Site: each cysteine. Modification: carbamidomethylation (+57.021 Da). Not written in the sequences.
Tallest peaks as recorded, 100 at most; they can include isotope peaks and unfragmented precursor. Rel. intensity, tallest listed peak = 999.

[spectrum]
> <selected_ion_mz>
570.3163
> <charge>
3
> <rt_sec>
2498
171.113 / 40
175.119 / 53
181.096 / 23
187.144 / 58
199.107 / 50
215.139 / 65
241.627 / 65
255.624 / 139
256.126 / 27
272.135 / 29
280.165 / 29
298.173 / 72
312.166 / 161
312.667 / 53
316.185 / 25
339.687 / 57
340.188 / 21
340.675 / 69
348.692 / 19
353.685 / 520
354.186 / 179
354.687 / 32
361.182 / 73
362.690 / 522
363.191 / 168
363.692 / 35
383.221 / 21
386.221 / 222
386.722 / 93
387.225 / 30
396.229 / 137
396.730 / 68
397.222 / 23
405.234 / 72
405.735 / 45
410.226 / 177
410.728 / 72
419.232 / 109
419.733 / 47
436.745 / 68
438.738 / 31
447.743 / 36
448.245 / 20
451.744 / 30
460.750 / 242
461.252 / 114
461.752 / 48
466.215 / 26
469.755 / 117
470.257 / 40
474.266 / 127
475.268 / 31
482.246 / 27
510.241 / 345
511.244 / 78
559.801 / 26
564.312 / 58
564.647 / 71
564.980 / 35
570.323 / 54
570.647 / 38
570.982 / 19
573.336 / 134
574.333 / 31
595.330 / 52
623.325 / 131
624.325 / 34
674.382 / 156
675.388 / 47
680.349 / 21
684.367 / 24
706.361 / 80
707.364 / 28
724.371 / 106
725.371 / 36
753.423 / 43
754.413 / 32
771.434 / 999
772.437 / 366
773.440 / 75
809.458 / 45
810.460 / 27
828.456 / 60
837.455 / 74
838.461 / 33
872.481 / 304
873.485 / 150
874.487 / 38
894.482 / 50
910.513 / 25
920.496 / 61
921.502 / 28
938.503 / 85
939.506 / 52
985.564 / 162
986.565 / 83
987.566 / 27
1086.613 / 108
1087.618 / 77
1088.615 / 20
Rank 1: RDTHLTITPTVLGER
Certainty: 0.99
Error: +0.2 ppm
Explained intensity: 89%
Bonds covered: 11 of 14
Protein's organism: Homo sapiens
Interpreted peaks: 771.434 y(7) | 362.690 b(6)^2 | 353.685 b(6)-18^2 | 772.437 y(7)+i | 510.241 b(4) | 872.481 y(8) | 460.750 b(8)-18^2 | 386.221 y(7)^2 | 354.186 b(6)-18^2+i | 410.226 b(7)-18^2 | 363.191 b(6)^2+i | 985.564 y(9) | 312.166 b(5)^2 | 674.382 y(6) | 873.485 y(8)+i | 255.624 b(4)^2 | 573.336 y(5) | 623.325 b(5) | 474.266 y(4) | 469.755 b(8)^2 | 461.252 b(8)-18^2+i | 419.232 b(7)^2 | 1086.613 y(10) | 724.371 b(6) | 386.722 y(7)^2+i | 938.503 b(8) | 986.565 y(9)+i | 706.361 b(6)-18 | 511.244 b(4)+i | 1087.618 y(10)+i | 773.440 y(7)+2i | 837.455 b(7) | 361.182 y(3) | 298.173 internal PTV | 410.728 b(7)-18^2+i | 564.647 p-18^3+i | 436.745 y(8)^2 | 215.139 internal LT | 920.496 b(8)-18 | 187.144 internal LT-28 | 564.312 p-18^3 | 312.667 b(5)^2+i | 175.119 y(1) | 595.330 a(5) | 939.506 b(8)+i | 199.107 internal TP | 461.752 b(8)-18^2+2i | 675.388 y(6)+i | 419.733 b(7)^2+i | 809.458 a(7) | 753.423 y(7)-18 | 171.113 internal LG | 470.257 b(8)^2+i | 874.487 y(8)+2i | 725.371 b(6)+i | 363.692 b(6)^2+2i | 564.980 p-18^3+2i | 624.325 b(5)+i | 838.461 b(7)+i | 354.687 b(6)-18^2+2i | 754.413 y(7)-17 | 475.268 y(4)+i | 387.225 y(7)^2+2i | 280.165 internal PTV-18 | 272.135 b(2) | 707.364 b(6)-18+i | 921.502 b(8)-18+i | 256.126 b(4)^2+i | 810.460 a(7)+i | 482.246 a(4) | 987.566 y(9)+2i | 559.801 b(10)-18^2 | 910.513 a(8) | 316.185 internal TIT | 181.096 y(3)^2 | 1088.615 y(10)+2i

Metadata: Species of origin: Homo sapiens. These are HCD spectra.